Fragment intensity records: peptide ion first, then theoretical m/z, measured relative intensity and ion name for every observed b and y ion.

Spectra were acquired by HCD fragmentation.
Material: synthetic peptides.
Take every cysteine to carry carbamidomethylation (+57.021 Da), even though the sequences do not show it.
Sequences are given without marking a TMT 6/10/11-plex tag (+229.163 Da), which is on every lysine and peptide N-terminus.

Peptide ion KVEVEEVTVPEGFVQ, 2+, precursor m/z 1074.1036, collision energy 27
(147.076;3) [y1]
(246.145;3) [y2]
(393.213;1) [y3]
(587.428;2) [b1]
(636.384;11) [b7++]
(676.330;100) [y6]
(686.908;36) [b8++]
(736.442;53) [b9++]
(775.398;5) [y7]
(784.969;2) [b10++]
(815.539;2) [b3]
(849.490;8) [b11++]
(876.446;2) [y8]
(878.001;8) [b12++]
(914.608;2) [b4]
(951.535;15) [b13++]
(1001.069;16) [b14++]
(1043.650;3) [b5]
(1172.693;5) [b6]
(1271.761;11) [b7]
(1372.809;13) [b8]
(1471.877;40) [b9]

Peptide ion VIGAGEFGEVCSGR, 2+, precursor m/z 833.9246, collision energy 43
(175.119;29) [y1]
(232.140;9) [y2]
(319.172;14) [y3]
(329.239;100) [b1]
(442.323;28) [b2]
(479.203;11) [y4]
(499.344;23) [b3]
(570.381;16) [b4]
(578.271;26) [y5]
(627.403;13) [b5]
(707.314;3) [y6]
(756.445;36) [b6]
(764.336;10) [y7]
(903.514;6) [b7]
(911.404;18) [y8]
(960.535;10) [b8]
(1040.447;2) [y9]
(1089.578;12) [b9]
(1097.468;8) [y10]
(1168.505;5) [y11]
(1188.646;2) [b10]
(1225.527;19) [y12]
(1338.611;17) [y13]

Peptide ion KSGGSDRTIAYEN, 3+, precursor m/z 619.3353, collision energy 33
(133.061;83) [y1]
(262.103;17) [y2]
(294.218;33) [b1++]
(337.734;20) [b2++]
(366.244;10) [b3++]
(394.755;7) [b4++]
(425.167;10) [y3]
(438.271;7) [b5++]
(495.785;100) [b6++]
(573.835;10) [b7++]
(624.359;10) [b8++]
(680.901;20) [b9++]
(716.420;53) [b10++]
(797.951;57) [b11++]
(862.473;60) [b12++]
(866.437;23) [y7]
(1182.539;3) [y11]
(1269.571;7) [y12]

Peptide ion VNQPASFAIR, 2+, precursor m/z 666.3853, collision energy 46
(175.119;91) [y1]
(288.203;9) [y2]
(329.239;47) [b1]
(359.240;10) [y3]
(443.282;56) [b2]
(506.309;8) [y4]
(571.340;100) [b3]
(593.341;7) [y5]
(664.378;5) [y6]
(668.393;5) [b4]
(739.430;15) [b5]
(761.430;22) [y7]
(826.462;19) [b6]
(889.489;4) [y8]
(973.530;4) [b7]
(1003.532;9) [y9]
(1044.568;1) [b8]